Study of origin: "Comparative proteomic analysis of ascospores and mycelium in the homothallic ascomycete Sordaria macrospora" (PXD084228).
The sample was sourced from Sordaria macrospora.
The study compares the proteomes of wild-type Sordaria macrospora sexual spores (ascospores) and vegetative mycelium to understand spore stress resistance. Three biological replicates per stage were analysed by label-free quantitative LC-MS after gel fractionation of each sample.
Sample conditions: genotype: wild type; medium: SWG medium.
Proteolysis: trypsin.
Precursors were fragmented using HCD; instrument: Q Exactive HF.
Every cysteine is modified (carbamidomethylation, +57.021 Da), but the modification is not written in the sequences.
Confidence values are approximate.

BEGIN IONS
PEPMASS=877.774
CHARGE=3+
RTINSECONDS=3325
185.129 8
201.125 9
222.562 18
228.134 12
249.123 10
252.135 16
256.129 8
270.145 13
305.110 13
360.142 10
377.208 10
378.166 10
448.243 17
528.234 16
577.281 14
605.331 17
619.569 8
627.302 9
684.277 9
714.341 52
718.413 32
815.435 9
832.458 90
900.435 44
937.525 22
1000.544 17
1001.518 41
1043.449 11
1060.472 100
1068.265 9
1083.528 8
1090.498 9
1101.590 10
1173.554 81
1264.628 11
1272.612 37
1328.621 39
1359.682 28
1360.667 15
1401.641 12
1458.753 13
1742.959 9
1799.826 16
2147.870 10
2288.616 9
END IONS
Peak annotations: 1060.47 is y9 | 832.46 is b7 | 1173.55 is y10 | 714.34 is y6 | 900.44 is y8 | 1272.61 is y11 | 718.41 is b6 | 1359.68 is b12 | 448.24 is y4 | 605.33 is b5 | 1000.54 is b9 | 252.14 is int(PAT-H2O) | 1799.83 is y16 | 577.28 is y5 | 1458.75 is b13 | 270.15 is int(PAT) | 228.13 is int(IN) | 1401.64 is y12 | 1043.45 is y9-NH3 | 1101.59 is b10 | 360.14 is int(TEE) | 377.21 is y3 | 249.12 is int(TF) | 378.17 is int(TFE) | 627.30 is int(PATEEV) | 815.44 is b7-NH3 | 1083.53 is b19-H2O^2
Match: KTFEVINPATEEVICSVHEATEK
Match probability: 0.99
Mods: only the fixed ones; Calculated mass: 2630.2898 Da; Matched intensity: 73%; Backbone bonds with an ion: 14 of 22; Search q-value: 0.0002; Protein's organism: Sordaria macrospora; Stretches of unproven order: K1-V5, P8-A9, S16-V17, T21-K23